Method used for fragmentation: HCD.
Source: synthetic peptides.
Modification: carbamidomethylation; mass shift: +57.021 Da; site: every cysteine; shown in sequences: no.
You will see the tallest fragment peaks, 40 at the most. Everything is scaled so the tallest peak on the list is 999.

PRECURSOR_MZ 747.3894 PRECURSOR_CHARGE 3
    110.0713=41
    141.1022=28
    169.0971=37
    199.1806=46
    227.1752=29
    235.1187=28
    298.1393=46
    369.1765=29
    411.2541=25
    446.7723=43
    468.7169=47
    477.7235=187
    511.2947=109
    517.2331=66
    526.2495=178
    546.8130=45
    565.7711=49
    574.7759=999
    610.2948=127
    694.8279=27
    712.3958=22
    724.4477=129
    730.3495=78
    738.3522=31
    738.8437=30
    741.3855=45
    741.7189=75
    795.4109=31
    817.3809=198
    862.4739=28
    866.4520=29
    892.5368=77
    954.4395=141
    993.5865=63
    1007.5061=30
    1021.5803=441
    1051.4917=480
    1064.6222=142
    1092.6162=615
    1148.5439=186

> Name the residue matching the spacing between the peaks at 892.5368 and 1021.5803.
They sit 129.0435 apart, and that matches glutamate (E) (residue mass 129.0426).

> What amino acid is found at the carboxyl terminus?
Glutamate, written E.

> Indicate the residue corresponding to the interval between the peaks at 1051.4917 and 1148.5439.
Measured gap 97.0522 versus residue mass 97.0528: a match to proline (P).

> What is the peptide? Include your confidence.
LLQARAAPAEAPPHSGRPGSQE
Posterior probability: 0.99

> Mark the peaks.
730.3495,y7+
817.3809,y8+ +S
954.4395,y9+ +H
477.7235,y9++
1051.4917,y10+ +P
526.2495,y10++
1148.5439,y11+ +P
574.7759,y11++
610.2948,y12++ +A
1007.5061,y20++
227.1752,b2+ +LL
724.4477,b7+
411.2541,b8++ +P
892.5368,b9+ +A
446.7723,b9++
1021.5803,b10+ +E
511.2947,b10++
1092.6162,b11+ +A
546.8130,b11++
712.3958,b14++ +PPH
862.4739,b17++ +SGR
468.7169,y9-H2O++
565.7711,y11-H2O++
199.1806,a2+
993.5865,a10+
1064.6222,a11+
741.3855,parent-H2O+++
741.7189,parent-NH3+++
141.1022,int(AP-CO)
169.0971,int(AP)
235.1187,int(PH)
298.1393,int(PAE)
369.1765,int(APAE)
110.0713,Imm-H